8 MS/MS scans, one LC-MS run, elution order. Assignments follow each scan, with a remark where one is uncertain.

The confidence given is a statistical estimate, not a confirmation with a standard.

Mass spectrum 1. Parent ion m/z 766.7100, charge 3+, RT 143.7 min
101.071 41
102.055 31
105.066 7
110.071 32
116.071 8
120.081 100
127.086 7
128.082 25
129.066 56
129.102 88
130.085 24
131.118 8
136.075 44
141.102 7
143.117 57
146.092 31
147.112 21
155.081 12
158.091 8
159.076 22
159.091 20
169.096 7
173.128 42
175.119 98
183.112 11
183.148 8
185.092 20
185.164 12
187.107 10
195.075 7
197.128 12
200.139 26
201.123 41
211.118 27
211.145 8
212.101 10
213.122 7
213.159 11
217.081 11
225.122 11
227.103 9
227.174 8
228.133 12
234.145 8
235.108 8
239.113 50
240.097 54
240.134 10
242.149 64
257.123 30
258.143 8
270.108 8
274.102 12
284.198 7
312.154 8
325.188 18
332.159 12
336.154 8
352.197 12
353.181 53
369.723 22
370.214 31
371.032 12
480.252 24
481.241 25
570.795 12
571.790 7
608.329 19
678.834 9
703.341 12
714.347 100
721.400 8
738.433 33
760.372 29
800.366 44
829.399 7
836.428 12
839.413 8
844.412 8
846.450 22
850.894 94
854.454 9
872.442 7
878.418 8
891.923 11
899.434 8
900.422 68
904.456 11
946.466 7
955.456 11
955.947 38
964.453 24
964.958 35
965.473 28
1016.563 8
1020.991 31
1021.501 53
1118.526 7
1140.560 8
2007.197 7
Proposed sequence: QQLQVTGDASESAEDIFFRR at M+1
Certainty: highly likely, 90%
Annotated peaks:
175.119,y1+
738.433,y5+
369.723,y5++
1140.560,y9+
570.795,y9++
678.834,y11++
714.347,y12++
800.366,y14++
850.894,y15++
900.422,y16++
964.453,y17++
1020.991,y18++
257.123,b2+
370.214,b3+
158.091,y1-NH3+
608.329,y4-NH3+
721.400,y5-NH3+
836.428,y6-NH3+
965.473,y7-NH3+
891.923,y16-NH3++
955.456,y17-H2O++
955.947,y17-NH3++
239.113,b2-H2O+
240.097,b2-NH3+
352.197,b3-H2O+
353.181,b3-NH3+
480.252,b4-H2O+
481.241,b4-NH3+
101.071,a1+
760.372,p-H2O+++
159.076,internal TG
173.128,internal VT-CO
183.112,internal VT-H2O
200.139,internal QV-CO
201.123,internal VT
217.081,internal SE
228.133,internal QV
240.134,internal VTG-H2O
242.149,internal QL
258.143,internal VTG
274.102,internal TGD
102.055,imm. E
120.081,imm. F
964.958,y17++ isotope
1021.501,y18++ isotope

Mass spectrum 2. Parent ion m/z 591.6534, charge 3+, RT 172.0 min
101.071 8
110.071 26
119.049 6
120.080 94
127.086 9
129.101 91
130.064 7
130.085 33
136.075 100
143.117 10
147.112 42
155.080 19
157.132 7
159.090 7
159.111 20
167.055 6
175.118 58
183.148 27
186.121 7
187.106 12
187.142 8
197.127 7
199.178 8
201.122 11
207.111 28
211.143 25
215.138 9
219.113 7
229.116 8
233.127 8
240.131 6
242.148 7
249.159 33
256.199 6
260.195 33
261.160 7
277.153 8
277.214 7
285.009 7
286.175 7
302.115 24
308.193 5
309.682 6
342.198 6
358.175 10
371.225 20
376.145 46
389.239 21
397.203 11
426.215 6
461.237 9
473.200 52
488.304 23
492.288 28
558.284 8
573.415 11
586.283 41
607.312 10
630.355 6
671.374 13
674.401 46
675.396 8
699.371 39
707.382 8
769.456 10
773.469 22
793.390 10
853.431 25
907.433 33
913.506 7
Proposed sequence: LPPYDIPGM(+15.99)VSVVELK
Certainty: almost certain, 99%
Annotated peaks:
147.112,y1+
260.195,y2+
389.239,y3+
488.304,y4+
674.401,y6+
773.469,y7+
211.143,b2+
308.193,b3+
586.283,b5+
699.371,b6+
853.431,b8+
129.101,y1-H2O+
130.085,y1-NH3+
371.225,y3-H2O+
186.121,y3-H2O++
183.148,a2+
558.284,a5+
671.374,a6+
286.175,internal VSV
302.115,internal PGM(+15.99)
342.198,internal VEL
358.175,internal PPY
376.145,internal PYD
473.200,internal PPYD
136.075,imm. Y

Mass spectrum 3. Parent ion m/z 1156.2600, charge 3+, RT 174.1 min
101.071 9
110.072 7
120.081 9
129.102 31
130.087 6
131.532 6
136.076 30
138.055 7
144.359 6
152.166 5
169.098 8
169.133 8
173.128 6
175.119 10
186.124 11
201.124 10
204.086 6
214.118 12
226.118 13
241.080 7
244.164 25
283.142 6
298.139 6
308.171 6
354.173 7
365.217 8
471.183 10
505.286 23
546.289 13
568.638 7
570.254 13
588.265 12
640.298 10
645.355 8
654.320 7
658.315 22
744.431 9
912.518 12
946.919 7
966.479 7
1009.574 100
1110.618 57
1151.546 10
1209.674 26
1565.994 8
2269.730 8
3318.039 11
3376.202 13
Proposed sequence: NVSESAPPSFQTPVNTVSSTNLVTPPAVVSSQPK
Certainty: highly likely, 90%
Annotated peaks:
244.164,y2+
546.289,y5+
645.355,y6+
744.431,y7+
912.518,y9+
1009.574,y10+
505.286,y10++
1110.618,y11+
1209.674,y12+
214.118,b2+
588.265,b6+
129.102,y1-H2O+
130.087,y1-NH3+
283.142,b3-H2O+
570.254,b6-H2O+
186.124,a2+
169.098,internal AP
173.128,internal TV-CO
201.124,internal TV
226.118,internal QP
365.217,internal PPAV
101.071,imm. Q
120.081,imm. F

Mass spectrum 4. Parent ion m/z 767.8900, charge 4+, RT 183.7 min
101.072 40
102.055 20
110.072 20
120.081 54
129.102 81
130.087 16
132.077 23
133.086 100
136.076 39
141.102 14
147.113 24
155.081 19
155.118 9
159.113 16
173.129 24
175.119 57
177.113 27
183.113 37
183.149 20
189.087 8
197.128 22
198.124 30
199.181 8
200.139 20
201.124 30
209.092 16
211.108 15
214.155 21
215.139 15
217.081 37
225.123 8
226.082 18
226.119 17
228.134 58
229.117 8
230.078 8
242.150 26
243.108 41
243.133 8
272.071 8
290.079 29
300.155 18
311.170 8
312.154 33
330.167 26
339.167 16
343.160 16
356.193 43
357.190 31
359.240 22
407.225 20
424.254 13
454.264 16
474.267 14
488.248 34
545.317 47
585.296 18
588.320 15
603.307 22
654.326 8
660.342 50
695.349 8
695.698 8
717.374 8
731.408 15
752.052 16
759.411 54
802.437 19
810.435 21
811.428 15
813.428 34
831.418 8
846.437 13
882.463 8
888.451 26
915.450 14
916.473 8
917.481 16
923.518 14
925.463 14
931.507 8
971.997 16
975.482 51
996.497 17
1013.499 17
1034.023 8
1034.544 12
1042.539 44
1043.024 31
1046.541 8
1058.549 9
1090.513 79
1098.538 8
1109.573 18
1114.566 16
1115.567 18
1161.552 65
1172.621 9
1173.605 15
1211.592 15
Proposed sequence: INQLSELADPLKDELN(+0.98)LADSEVDNQKR
Certainty: about even, 60%
Alternative assignments: INQLSELADPLKDELNLADSEVDNQKR at M+1 - less likely, 30%
Annotated peaks, assuming the first:
175.119,y1+
545.317,y4+
660.342,y5+
759.411,y6+
888.451,y7+
975.482,y8+
488.248,y8++
1090.513,y9+
1161.552,y10+
1043.024,y18++
228.134,b2+
356.193,b3+
1034.023,y18-H2O++
211.108,b2-NH3+
339.167,b3-NH3+
200.139,a2+
300.155,internal LAD
312.154,internal LSE-H2O
330.167,internal LSE
454.264,internal DPLK
101.072,imm. Q
102.055,imm. E

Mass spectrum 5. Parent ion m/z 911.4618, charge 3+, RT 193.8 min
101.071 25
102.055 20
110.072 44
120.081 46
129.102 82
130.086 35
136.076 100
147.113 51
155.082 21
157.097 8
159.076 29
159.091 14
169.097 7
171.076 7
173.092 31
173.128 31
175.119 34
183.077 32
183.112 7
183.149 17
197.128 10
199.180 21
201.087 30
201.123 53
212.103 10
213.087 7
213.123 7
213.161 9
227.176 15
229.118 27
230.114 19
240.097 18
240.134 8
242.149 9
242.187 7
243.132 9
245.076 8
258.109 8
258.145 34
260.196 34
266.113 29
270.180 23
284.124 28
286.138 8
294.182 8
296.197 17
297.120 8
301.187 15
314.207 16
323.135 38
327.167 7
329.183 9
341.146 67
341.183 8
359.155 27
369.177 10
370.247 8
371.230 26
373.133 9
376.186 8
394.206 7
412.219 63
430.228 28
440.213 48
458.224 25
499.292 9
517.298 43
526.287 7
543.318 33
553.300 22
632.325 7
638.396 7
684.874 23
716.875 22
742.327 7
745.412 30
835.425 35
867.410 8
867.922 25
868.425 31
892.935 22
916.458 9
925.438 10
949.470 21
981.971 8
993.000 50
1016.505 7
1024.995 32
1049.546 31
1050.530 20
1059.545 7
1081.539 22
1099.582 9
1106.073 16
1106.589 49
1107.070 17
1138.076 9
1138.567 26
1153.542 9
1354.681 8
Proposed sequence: EATGVLLSIDGEDGIVRM(+15.99)DLDEQLK
Certainty: almost certain, 99%
Annotated peaks:
147.113,y1+
260.196,y2+
517.298,y4+
632.325,y5+
745.412,y6+
716.875,y12++
867.410,y15++
1024.995,y18++
1081.539,y19++
1138.076,y20++
201.087,b2+
359.155,b4+
458.224,b5+
129.102,y1-H2O+
130.086,y1-NH3+
242.187,y2-H2O+
370.247,y3-H2O+
371.230,y3-NH3+
499.292,y4-H2O+
684.874,y12-CH4SO++
835.425,y15-CH4SO++
993.000,y18-CH4SO++
1106.073,y20-CH4SO++
183.077,b2-H2O+
284.124,b3-H2O+
341.146,b4-H2O+
440.213,b5-H2O+
553.300,b6-H2O+
102.055,a1+
173.092,a2+
430.228,a5+
212.103,internal ATG-H2O
230.114,internal ATG
240.134,internal TGV-H2O
258.145,internal TGV
270.180,internal GVL
286.138,internal IDG
296.197,internal LLS-H2O
314.207,internal LLS
329.183,internal ATGV
373.133,internal DEQ
101.071,imm. Q

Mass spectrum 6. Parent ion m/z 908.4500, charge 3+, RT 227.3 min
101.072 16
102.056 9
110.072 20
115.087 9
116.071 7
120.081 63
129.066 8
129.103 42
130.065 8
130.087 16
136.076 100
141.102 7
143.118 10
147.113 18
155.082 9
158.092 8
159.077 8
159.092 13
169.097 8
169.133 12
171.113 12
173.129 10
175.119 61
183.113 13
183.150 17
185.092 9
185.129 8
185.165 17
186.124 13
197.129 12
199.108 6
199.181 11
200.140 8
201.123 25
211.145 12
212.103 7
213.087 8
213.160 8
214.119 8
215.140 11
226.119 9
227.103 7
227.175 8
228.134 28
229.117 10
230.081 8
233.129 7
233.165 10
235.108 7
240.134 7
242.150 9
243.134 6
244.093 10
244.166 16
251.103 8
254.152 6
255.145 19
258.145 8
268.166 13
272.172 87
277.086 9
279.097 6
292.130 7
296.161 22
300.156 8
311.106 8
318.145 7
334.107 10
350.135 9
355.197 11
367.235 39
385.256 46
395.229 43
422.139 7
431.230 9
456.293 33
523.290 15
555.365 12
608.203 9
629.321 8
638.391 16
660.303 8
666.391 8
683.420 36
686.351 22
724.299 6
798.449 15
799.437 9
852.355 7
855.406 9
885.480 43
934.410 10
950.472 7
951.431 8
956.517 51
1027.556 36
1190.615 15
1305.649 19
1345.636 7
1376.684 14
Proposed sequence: Q(+0.98)ALVQYMEGLNVADYAASDQVALPR
Certainty: highly likely, 85%
Alternative assignments: QALVQYMEGLN(+0.98)VADYAASDQVALPR - less likely, 5%; QALVQ(+0.98)YMEGLNVADYAASDQVALPR - less likely, 5%
Localization is not certain.
Annotated peaks, assuming the first:
175.119,y1+
272.172,y2+
385.256,y3+
456.293,y4+
555.365,y5+
683.420,y6+
798.449,y7+
885.480,y8+
956.517,y9+
1027.556,y10+
1190.615,y11+
1305.649,y12+
1376.684,y13+
158.092,y1-NH3+
255.145,y2-NH3+
666.391,y6-NH3+
296.161,b3-H2O+
395.229,b4-H2O+
523.290,b5-H2O+
686.351,b6-H2O+
102.056,a1+
143.118,internal GL-CO
159.077,internal AS
171.113,internal GL
183.150,internal LP-CO
185.129,internal AL
185.165,internal LV-CO
186.124,internal NV-CO
200.140,internal VQ-CO
211.145,internal LP
213.160,internal LV
214.119,internal NV
228.134,internal VQ
235.108,internal YA
244.093,internal DQ
251.103,internal DY-CO
279.097,internal DY
292.130,internal QY
300.156,internal EGL
350.135,internal ADY
101.072,imm. Q
136.076,imm. Y

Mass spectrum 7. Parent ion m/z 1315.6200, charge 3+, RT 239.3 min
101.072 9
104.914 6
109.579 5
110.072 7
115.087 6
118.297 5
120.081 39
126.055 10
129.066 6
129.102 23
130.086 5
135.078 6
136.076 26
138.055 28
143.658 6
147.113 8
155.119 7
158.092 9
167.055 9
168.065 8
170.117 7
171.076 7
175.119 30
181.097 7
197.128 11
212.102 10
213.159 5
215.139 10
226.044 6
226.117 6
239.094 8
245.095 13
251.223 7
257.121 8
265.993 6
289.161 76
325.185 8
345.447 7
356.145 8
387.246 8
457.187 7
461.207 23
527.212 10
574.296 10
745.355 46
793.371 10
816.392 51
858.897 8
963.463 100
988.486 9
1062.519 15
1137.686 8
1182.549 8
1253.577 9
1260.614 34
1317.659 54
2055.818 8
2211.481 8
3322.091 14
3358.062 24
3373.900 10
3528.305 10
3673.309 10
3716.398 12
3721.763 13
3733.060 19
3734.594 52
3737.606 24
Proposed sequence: EDSTMILQTGQEIMELDTSGFATQGPTVFAGNIGDNR at M+1
Certainty: highly likely, 90%
Annotated peaks:
175.119,y1+
289.161,y2+
461.207,y4+
574.296,y5+
745.355,y7+
816.392,y8+
963.463,y9+
1062.519,y10+
1260.614,y12+
1317.659,y13+
158.092,y1-NH3+
129.066,internal AG
101.072,imm. Q
120.081,imm. F

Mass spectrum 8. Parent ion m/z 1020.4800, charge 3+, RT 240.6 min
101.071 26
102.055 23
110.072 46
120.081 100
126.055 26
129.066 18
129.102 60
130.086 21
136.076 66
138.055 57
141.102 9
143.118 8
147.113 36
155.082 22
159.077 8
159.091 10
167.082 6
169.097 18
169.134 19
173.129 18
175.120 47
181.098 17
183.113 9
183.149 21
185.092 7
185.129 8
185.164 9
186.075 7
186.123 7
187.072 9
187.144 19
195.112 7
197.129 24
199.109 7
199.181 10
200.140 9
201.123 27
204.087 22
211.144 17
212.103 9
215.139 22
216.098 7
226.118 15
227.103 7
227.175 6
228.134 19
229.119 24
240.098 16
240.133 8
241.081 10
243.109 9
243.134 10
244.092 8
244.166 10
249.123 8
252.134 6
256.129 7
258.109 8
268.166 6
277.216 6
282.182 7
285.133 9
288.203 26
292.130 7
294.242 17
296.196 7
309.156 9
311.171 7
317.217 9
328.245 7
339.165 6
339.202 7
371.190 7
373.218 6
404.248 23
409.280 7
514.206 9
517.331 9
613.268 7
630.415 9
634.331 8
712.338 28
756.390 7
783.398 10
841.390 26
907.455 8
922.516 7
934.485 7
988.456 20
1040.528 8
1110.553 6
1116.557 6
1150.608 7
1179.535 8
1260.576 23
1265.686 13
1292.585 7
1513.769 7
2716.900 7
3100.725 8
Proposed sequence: HFNDVVEFGEN(+0.98)QEFTDDIEYLLSGLK
Certainty: about even, 50%
Alternative assignments: HFNDVVEFGENQ(+0.98)EFTDDIEYLLSGLK - less likely, 25%; HFNDVVEFGENQEFTDDIEYLLSGLK at M+1 - less likely, 20%
Annotated peaks, assuming the first:
147.113,y1+
317.217,y3+
404.248,y4+
517.331,y5+
630.415,y6+
922.516,y8+
1513.769,y13+
285.133,b2+
514.206,b4+
613.268,b5+
712.338,b6+
841.390,b7+
988.456,b8+
129.102,y1-H2O+
130.086,y1-NH3+
101.071,imm. Q
102.055,imm. E
110.072,imm. H
120.081,imm. F
136.076,imm. Y

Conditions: Taxon: Homo sapiens. Conditions of this sample: strain: HUVEC (primary human umbilical vein endothelial cells); material: endothelial cells; treatment: interleukin 1-beta; extract: nuclear protein fraction; method: label-free DDA, Q Exactive. Digestion was done with trypsin. Note that fragmentation was by HCD.